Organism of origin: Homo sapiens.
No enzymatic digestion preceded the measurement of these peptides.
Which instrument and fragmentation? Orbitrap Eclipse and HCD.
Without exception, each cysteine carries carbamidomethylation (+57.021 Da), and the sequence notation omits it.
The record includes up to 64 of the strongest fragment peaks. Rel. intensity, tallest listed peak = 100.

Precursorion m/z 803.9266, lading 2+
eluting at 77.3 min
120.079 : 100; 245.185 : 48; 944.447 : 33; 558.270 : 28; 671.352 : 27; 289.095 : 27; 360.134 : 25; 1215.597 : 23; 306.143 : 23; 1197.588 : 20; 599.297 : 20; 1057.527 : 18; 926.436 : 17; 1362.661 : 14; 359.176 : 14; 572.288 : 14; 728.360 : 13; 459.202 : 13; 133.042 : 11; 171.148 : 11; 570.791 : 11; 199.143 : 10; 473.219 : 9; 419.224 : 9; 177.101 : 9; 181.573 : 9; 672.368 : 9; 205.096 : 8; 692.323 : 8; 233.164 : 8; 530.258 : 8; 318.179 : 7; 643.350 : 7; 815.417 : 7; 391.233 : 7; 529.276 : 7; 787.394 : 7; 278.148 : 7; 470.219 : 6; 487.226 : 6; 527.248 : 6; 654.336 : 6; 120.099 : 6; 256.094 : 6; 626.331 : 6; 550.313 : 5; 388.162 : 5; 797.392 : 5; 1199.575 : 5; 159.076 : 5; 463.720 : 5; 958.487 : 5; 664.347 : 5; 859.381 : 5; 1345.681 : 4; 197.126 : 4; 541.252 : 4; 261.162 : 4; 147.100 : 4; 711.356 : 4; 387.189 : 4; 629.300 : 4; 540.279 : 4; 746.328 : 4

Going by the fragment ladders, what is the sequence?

Taking the precursor at m/z 803.9266 with its charge of 2+, we get a neutral mass of 1605.839 Da.

b series, reading in from the N-terminus, initial value a proton (1.007):
b2 199.143: +198.136 = tentatively V + V
b3 359.176: +160.033 = C(+57.02)
b4 487.226: +128.050 = Q
b5 558.270: +71.044 = A
b6 671.352: +113.082 = L/I
b7 728.360: +57.008 = G
b9 944.447: +216.087 = a gap that may be D + T, or E + S (this step gives no order)
b10 1057.527: +113.080 = L/I
b12 1215.597: +158.070 = a gap that may be A + S, or G + T (this step gives no order)
b13 1362.661: +147.064 = F
Delta (MH+ - H2O - last b): 226.17 = tentatively L/I + L/I

Putting the steps together: <198.136>CQALG<216.087>L<158.070>F<226.17>. This is not a full sequence. L is written for L/I.

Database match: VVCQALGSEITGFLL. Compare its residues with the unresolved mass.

VV weighs 198.137, for the gap of 198.136.
SE weighs 216.075, for the gap of 216.087.
TG weighs 158.069, for the gap of 158.070.
LL weighs 226.168, for the gap of 226.17.
Total: 1605.844 Da calculated, 1605.839 Da from the precursor.

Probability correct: 0.99
Identified fragments: y2 245.185, y5 550.313, b2 199.143, b3 359.176, b4 487.226, b5 558.270, b6 671.352, b7 728.360, b8 815.417, b9 944.447, b10 1057.527, b12 1215.597, b13 1362.661, b7-NH3 711.356, b8-H2O 797.392, b9-H2O 926.436, b12-H2O 1197.588, a2 171.148, int TG 159.076, int GF-CO 177.101, int GF 205.096, int CQ 289.095, int TGF 306.143, int GFL 318.179, int CQA 360.134, int LGSE 387.189, int VCQ 388.162, int ITGF 419.224, int VCQA 459.202, F immonium 120.079, C(cam) immonium 133.042